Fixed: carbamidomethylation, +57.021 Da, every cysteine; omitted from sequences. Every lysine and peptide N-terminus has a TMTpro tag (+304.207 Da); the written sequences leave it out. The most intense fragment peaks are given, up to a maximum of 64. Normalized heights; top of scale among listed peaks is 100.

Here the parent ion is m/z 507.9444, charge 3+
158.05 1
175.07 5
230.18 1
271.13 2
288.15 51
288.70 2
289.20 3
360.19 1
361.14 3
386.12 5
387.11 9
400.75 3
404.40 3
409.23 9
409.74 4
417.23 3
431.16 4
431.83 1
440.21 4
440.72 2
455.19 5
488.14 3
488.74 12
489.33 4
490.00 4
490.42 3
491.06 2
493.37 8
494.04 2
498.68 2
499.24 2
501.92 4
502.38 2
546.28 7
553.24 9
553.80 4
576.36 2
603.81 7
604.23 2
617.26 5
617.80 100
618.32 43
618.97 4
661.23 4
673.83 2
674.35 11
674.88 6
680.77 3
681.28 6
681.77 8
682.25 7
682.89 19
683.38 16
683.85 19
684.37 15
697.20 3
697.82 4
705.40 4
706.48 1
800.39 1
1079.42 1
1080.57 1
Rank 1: VTAERDEELR
Probability correct: 0.99
Competing matches: none
Elemental formula: C57[13C]7H109N17[15N]2O23; Calculated mass: 1520.8119 Da; Precursor mass error: -0.4 ppm; Backbone bonds with an ion: 8 of 9; Order not fixed by the main ion series: T2-A3
Interpreted peaks:
y1	175.07
y2	288.15
y3	417.23
y4	546.28
y5	661.23
y6 2+	409.23
b1	404.40
b3	576.36
b4	705.40
b5 2+	431.16
b6 2+	488.74
b7 2+	553.24
b8 2+	617.80
b9 2+	674.35
b4 isotope	706.48

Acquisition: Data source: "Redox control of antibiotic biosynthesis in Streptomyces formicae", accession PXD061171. Organism(s): Streptomyces formicae. The sample: material: whole-cell biomass; medium: SFM agar; time: 5 days growth. The sample was digested using trypsin. Spectra from Orbitrap Eclipse, fragmentation method CID. Low-resolution MS/MS; allow 0.5 m/z on fragment masses.